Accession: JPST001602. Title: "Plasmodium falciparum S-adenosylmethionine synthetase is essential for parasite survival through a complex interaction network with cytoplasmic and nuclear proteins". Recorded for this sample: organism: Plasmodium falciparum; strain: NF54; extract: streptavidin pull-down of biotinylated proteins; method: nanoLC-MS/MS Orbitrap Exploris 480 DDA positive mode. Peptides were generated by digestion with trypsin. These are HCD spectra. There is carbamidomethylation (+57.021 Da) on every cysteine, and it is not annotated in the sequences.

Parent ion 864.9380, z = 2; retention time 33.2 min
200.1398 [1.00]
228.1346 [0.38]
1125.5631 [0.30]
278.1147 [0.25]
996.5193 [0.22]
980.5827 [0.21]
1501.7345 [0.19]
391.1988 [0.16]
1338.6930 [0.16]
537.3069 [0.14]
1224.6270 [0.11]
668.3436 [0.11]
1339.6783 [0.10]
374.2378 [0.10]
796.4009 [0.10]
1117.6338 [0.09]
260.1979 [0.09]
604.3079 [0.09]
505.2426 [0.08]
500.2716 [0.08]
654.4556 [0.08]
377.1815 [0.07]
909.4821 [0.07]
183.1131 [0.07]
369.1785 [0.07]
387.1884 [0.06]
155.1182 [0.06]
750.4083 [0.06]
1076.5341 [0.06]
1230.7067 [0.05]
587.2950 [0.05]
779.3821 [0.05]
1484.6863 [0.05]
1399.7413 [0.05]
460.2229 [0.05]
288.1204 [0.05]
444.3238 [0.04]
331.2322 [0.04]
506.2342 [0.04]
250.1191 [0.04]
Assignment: NIYNVESLQMYNIK (prob. 0.99)
Mods: none
Chemical formula: C77H121N19O24S
Calculated monoisotopic mass: 1727.8553 Da
Precursor mass error: +3.6 ppm
Bond coverage: 11 of 13
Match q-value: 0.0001
Measured neutral mass: 1727.861 Da
Residues the ladder does not order: N1-I2, I13-K14
Identified fragments: 200.1398 (a2), 228.1346 (b2), 250.1191 (YN-CO internal), 260.1979 (y2), 278.1147 (YN internal), 374.2378 (y3), 377.1815 (YNV internal), 391.1988 (b3), 460.2229 (SLQM internal), 505.2426 (b4), 537.3069 (y4), 604.3079 (b5), 668.3436 (y5), 779.3821 (y6-NH3), 796.4009 (y6), 909.4821 (y7), 996.5193 (y8), 1125.5631 (y9), 1224.6270 (y10), 1338.6930 (y11), 1484.6863 (y12-NH3), 1501.7345 (y12)